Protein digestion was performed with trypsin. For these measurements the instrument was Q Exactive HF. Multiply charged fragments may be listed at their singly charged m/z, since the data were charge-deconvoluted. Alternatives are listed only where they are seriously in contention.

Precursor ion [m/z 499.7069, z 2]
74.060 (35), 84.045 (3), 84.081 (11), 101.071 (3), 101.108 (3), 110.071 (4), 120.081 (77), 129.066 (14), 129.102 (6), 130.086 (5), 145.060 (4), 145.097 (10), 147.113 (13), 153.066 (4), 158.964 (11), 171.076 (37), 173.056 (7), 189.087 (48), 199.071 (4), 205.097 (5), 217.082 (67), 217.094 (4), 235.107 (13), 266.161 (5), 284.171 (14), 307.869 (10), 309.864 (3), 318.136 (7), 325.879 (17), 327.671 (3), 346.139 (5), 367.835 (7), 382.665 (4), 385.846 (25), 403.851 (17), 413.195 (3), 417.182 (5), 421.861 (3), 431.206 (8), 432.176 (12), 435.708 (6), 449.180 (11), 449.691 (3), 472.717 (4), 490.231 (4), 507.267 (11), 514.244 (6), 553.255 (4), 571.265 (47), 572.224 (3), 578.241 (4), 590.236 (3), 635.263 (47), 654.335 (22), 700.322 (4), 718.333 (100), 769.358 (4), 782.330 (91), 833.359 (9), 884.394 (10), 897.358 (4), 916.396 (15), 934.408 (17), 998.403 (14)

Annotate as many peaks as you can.
147.113: y1+, 284.171: y2+, 431.206: y3+, 578.241: y4+, 635.263: y5+, 318.136: y5++, 782.330: y6+, 897.358: y7+, 449.180: y7++, 217.082: b2+, 129.102: y1-H2O+, 130.086: y1-NH3+, 266.161: y2-H2O+, 413.195: y3-H2O+, 514.244: y4-CH4SO+, 571.265: y5-CH4SO+, 718.333: y6-CH4SO+, 833.359: y7-CH4SO+, 417.182: y7-CH4SO++, 199.071: b2-H2O+, 346.139: b3-H2O+, 74.060: a1+, 189.087: a2+, 998.403: p+, 205.097: internal FG, 84.081: immonium K-NH3, 101.108: immonium K, 110.071: immonium H, 120.081: immonium F

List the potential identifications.
TDFGM[+15.9949]M[+15.9949]HK
Confidence in the match: 0.99

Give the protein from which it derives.
Glycosyl transferase (NCAV_0347, A0A2K5APG3), residues 656 to 663.

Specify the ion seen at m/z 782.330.
m/z 782.330 is labelled y6+, which refers to the last 6 residues (FGMMHK), charge 1+.

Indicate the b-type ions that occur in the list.
b2.